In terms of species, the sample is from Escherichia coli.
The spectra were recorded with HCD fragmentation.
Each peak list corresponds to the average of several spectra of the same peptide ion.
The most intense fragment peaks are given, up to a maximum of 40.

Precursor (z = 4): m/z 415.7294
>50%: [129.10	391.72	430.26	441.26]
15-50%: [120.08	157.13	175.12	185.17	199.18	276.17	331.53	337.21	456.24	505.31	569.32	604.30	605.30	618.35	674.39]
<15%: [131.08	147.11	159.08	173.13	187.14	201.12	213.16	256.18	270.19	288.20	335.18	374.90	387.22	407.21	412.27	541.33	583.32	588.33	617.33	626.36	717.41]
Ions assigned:
175.12	y1+
276.17	y2+
407.21	y3+
270.19	b2+
412.27	b4+
626.36	b6+
618.35	b12-H2O++
Top candidate: LRAAVDKALSNNMTR
ID confidence: very strong
Bond coverage: 6 of 14
Order taken from the database: L1-R2, V5-D6, K7-N12